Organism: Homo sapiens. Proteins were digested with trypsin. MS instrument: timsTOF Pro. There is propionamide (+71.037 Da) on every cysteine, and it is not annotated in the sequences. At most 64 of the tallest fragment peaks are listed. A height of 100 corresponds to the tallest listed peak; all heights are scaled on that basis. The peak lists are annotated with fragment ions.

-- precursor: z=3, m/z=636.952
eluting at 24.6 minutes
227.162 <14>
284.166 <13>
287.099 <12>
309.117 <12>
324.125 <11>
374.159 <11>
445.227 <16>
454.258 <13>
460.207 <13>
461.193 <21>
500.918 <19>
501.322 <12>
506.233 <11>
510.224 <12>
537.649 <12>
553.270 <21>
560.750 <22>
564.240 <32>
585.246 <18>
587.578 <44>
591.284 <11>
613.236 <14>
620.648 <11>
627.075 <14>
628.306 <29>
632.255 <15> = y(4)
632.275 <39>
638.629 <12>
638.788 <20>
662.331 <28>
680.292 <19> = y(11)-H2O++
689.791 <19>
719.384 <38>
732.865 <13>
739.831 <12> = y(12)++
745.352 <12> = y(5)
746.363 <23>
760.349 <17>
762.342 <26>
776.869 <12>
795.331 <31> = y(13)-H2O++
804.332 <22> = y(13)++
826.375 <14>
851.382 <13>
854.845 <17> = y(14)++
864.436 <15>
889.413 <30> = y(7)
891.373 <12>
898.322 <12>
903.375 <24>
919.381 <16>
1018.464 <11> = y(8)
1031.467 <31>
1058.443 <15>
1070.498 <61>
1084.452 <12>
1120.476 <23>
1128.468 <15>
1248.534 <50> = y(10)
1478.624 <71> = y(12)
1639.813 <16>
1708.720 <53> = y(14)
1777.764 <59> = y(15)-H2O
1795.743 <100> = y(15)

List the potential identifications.
ISTETEETEGSLHCCK
Match confidence: very strong

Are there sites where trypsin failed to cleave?
No missed sites.

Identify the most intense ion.
At m/z 1795.743: y(15), corresponding to the last 15 residues (STETEETEGSLHCCK), charge 1+.

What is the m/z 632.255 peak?
The signal at m/z 632.255 is annotated y(4): the last 4 residues (HCCK), charge 1+.